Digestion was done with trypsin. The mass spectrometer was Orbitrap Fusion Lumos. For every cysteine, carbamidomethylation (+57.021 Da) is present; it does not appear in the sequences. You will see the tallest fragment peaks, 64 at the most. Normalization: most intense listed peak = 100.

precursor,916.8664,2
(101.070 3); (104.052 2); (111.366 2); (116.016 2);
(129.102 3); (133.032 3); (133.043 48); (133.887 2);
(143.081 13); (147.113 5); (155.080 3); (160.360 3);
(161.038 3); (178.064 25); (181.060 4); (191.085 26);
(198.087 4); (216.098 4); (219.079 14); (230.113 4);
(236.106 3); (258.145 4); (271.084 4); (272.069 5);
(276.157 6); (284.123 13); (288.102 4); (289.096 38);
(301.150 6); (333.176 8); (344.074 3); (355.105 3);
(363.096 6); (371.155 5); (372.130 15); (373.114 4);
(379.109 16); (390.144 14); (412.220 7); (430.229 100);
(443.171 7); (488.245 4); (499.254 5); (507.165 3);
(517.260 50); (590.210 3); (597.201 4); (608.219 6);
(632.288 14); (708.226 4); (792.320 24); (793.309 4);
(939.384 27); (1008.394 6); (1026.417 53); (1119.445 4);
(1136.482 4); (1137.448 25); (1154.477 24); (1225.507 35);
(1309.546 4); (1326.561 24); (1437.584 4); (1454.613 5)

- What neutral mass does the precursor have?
  Take the m/z, subtract 1.00728, multiply what remains by 2, and you get 1831.718 Da.

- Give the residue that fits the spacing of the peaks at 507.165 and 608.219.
  The gap comes to 101.054. The residue that fits is threonine (T), residue mass 101.048.

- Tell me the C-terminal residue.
  Lysine, i.e. K.

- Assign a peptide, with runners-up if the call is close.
  SMCQTAQSFCDSPGEK
Conf.: 0.99

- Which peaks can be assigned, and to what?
  147.11 -> y1 | 276.16 -> y2 | 333.18 -> y3 | 430.23 -> y4 | 517.26 -> y5 | 632.29 -> y6 | 792.32 -> y7 | 939.38 -> y8 | 1026.42 -> y9 | 1154.48 -> y10 | 1225.51 -> y11 | 1326.56 -> y12 | 1454.61 -> y13 | 219.08 -> b2 | 379.11 -> b3 | 507.17 -> b4 | 608.22 -> b5 | 129.10 -> y1-H2O | 258.15 -> y2-H2O | 412.22 -> y4-H2O | 499.25 -> y5-H2O | 1137.45 -> y10-NH3 | 1309.55 -> y12-NH3 | 1437.58 -> y13-NH3 | 590.21 -> b5-H2O | 191.09 -> a2 | 155.08 -> internal PG | 198.09 -> internal QS-H2O | 216.10 -> internal QS | 230.11 -> internal QT | 284.12 -> internal PGE | 289.10 -> internal CQ | 301.15 -> internal QTA | 363.10 -> internal CDS | 371.16 -> internal SPGE | 372.13 -> internal CQT-H2O | 390.14 -> internal CQT | 101.07 -> Q immonium | 104.05 -> M immonium | 133.04 -> C(cam) immonium

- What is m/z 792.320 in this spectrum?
  Peak m/z 792.320 -> y7: the last 7 residues (CDSPGEK), charge 1+.

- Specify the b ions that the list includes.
  b2, b3, b4 and b5.

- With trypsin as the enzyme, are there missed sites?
  Zero.

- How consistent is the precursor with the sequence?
  Error in ppm: +0.4 (calculated m/z 916.8660).